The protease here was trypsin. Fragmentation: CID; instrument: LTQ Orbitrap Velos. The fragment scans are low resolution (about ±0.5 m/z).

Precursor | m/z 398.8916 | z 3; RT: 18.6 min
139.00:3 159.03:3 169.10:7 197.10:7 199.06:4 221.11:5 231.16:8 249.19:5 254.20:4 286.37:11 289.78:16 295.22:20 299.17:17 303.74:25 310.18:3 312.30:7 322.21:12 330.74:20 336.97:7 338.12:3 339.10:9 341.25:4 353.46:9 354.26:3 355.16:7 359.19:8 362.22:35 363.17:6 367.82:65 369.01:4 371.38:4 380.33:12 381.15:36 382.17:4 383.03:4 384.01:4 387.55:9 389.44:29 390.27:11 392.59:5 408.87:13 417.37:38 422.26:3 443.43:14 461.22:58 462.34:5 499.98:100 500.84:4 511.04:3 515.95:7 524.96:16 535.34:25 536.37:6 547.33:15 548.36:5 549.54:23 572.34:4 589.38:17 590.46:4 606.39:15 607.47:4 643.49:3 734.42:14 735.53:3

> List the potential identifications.
1. NHIGIAQVSQK, confident, 99%

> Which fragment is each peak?
362.22 = y_3; 461.22 = y_4; 589.38 = y_5; 330.74 = y_6(2+); 387.55 = y_7(2+); 422.26 = b_4; 535.34 = b_5; 606.39 = b_6; 303.74 = b_6(2+); 734.42 = b_7; 367.82 = b_7(2+); 417.37 = b_8(2+); 524.96 = b_10(2+); 286.37 = y_5-18(2+); 363.17 = y_3 isotope; 462.34 = y_4 isotope; 536.37 = b_5 isotope; 590.46 = y_5 isotope; 607.47 = b_6 isotope; 735.53 = b_7 isotope

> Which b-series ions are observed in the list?
b4, b5, b6, b7, b8 and b10.

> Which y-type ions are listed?
y3, y4, y5, y6 and y7.

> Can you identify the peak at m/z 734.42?
It is b_7 at m/z 734.42: the first 7 residues (NHIGIAQ), charge 1+.

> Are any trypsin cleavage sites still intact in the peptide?
Missed sites: 0.